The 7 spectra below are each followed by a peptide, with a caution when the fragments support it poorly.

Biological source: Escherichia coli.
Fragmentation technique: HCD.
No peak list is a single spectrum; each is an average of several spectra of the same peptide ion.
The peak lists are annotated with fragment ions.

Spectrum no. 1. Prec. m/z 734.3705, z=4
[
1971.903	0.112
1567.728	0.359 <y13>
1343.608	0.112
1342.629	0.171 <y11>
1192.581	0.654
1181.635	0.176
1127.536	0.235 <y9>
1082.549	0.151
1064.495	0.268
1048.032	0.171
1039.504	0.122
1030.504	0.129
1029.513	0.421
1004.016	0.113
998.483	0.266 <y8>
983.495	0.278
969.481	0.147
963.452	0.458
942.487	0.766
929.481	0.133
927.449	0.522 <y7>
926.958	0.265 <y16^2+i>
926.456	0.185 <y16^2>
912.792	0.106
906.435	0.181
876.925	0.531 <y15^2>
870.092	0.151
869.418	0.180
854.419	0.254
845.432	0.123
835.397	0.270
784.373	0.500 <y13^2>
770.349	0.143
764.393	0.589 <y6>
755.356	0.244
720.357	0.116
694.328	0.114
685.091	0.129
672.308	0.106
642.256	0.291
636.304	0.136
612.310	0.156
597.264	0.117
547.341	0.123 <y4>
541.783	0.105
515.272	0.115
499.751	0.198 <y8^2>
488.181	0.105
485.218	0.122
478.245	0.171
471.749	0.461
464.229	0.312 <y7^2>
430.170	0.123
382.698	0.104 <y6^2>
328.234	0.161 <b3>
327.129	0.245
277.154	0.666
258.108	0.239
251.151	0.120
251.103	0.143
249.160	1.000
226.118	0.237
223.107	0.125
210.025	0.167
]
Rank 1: AKKPDN(deam)WEIVGKPQSQEAYGC(cam)MLRK - likely, 80%; alternatively AKKPDNWEIVGKPQSQ(deam)EAYGC(cam)MLRK - unlikely, 10%
Source protein: Glutamate/aspartate import solute-binding protein (gltI, P37902)

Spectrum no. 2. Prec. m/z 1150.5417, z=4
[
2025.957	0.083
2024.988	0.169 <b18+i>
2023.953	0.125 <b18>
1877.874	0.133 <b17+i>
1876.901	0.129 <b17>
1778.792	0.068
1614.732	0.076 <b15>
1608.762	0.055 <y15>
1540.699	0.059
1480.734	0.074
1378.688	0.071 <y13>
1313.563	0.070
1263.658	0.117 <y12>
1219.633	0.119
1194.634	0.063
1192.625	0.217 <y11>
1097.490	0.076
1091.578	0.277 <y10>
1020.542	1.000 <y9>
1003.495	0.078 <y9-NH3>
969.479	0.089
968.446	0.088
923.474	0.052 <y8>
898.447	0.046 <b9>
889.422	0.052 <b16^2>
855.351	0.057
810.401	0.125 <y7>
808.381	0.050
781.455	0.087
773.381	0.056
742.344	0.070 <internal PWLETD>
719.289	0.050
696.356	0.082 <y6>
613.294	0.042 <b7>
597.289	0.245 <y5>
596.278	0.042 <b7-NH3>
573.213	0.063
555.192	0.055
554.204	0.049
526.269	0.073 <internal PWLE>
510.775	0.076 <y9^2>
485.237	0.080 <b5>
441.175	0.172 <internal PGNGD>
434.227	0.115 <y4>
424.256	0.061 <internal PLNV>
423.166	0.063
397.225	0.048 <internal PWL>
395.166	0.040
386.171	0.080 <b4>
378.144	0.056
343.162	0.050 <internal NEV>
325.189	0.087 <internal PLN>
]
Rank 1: AANEVGAWVIHYSTDYVFPGNGDMPWLETDATAPLNVYGETK - probable, 90%
Modifications: none | Monoisotopic mass: 4598.1376 Da | Bond coverage: 19 of 41 | Source protein: dTDP-4-dehydrorhamnose reductase (rfbD, P37760)

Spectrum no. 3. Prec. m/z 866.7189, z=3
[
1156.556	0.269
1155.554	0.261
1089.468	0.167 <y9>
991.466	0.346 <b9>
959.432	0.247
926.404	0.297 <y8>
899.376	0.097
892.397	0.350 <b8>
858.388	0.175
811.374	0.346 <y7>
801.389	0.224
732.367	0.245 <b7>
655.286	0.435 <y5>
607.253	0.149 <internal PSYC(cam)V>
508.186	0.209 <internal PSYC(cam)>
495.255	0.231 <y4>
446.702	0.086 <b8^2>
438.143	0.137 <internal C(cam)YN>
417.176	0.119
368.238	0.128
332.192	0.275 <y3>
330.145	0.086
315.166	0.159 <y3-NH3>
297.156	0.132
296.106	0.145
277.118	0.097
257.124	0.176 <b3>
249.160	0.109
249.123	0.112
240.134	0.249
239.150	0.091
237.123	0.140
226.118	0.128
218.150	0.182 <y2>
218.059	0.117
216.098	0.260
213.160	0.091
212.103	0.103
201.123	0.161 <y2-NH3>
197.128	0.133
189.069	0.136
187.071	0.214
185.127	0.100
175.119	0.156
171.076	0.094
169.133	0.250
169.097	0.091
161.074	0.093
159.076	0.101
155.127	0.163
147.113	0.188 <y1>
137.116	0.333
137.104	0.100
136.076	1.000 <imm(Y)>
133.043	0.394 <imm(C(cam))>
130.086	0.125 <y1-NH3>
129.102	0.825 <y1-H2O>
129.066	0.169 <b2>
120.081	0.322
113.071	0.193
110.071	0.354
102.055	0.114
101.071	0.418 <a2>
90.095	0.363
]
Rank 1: AGQKPSYC(cam)VVTNCTYDGVC(cam)YNAK - confident, 99%
Modifications: carbamidomethylation on C8 and carbamidomethylation on C19 | Monoisotopic mass: 2597.1349 Da | Bond coverage: 13 of 22 | Source protein: Biodegradative arginine decarboxylase (adiA, P28629)

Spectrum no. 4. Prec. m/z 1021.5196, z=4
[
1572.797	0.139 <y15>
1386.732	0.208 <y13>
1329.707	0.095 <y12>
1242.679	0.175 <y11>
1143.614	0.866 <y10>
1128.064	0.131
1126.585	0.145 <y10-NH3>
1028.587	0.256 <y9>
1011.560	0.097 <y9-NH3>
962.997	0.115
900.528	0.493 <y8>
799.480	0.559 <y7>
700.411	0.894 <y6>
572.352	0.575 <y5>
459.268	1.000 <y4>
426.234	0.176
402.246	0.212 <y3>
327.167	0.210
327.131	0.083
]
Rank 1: ALAAATTVN(deam)GGTVHFKGEVVNAAC(cam)AVDAGSVDQTVQLGQVR - likely, 80%; alternatively ALAAATTVNGGTVHFKGEVVN(deam)AAC(cam)AVDAGSVDQTVQLGQVR - unlikely, 5%
Source protein: Type-1 fimbrial protein, A chain (fimA, P04128)

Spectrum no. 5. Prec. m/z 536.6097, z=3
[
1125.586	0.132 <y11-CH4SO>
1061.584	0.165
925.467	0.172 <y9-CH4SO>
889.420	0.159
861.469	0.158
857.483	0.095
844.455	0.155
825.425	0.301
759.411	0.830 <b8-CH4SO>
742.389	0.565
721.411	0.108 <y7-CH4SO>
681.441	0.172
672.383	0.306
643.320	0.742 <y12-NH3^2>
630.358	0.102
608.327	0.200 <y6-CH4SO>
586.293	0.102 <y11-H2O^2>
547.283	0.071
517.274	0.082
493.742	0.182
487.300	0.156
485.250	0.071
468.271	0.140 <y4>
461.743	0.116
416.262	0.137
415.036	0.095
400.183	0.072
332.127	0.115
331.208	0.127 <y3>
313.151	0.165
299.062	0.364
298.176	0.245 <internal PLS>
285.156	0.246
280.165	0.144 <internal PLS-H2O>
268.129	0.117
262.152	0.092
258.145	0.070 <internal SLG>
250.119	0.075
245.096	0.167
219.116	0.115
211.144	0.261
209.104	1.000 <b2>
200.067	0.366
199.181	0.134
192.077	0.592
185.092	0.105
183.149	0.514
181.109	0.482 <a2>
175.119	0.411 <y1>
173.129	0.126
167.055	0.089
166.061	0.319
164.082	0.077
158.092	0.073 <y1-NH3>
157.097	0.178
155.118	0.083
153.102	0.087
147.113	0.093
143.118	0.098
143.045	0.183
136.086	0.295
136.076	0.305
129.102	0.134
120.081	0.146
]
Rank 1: AHPLSLGM(ox)LGM(ox)HGVR - probable, 90%
Modifications: oxidation on M8 and oxidation on M11 | Monoisotopic mass: 1606.8072 Da | Bond coverage: 4 of 14 | Source protein: Acetolactate synthase isozyme 1 large subunit (ilvB, P08142)

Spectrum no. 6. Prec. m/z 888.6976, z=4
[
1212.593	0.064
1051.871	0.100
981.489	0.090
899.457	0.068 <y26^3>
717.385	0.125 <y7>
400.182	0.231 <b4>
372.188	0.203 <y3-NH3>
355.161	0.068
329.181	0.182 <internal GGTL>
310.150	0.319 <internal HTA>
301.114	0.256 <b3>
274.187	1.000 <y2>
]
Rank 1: ADNVVLEN(deam)GGRLDVLTGHTATNTRVDDGGTLDVR - possible, 45%; alternatively ADNVVLENGGRLDVLTGHTATN(deam)TRVDDGGTLDVR - unlikely, 15%

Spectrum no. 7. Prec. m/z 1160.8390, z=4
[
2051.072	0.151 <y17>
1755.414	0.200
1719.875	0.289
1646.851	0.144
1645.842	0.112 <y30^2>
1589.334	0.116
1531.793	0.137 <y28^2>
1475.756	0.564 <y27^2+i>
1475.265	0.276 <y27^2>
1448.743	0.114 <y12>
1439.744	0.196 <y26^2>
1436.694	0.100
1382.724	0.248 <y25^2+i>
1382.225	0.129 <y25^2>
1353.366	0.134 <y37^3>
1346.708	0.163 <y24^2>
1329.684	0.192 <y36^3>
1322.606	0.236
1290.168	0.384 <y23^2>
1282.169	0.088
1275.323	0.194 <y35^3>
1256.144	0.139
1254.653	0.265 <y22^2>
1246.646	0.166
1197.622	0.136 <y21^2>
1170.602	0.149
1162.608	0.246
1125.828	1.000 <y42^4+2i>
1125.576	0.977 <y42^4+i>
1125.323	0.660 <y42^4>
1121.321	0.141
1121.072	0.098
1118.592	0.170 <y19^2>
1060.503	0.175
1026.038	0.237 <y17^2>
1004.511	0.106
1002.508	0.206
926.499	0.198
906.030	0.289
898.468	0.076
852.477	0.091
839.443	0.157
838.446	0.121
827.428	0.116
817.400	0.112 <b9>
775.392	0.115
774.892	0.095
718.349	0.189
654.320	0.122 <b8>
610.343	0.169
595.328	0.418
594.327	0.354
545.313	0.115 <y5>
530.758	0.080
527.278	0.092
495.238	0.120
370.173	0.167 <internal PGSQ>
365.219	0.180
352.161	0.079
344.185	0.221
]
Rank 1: AAPGSQAAYSN(deam)LAFDLLADALANASGKPYTQLFEEQITRPLGMK - probable, 90%
Modifications: deamidation on N11 | Monoisotopic mass: 4639.3268 Da | Bond coverage: 17 of 43 | Source protein: D-alanyl-D-alanine-carboxypeptidase/endopeptidase AmpH (ampH, P0AD70)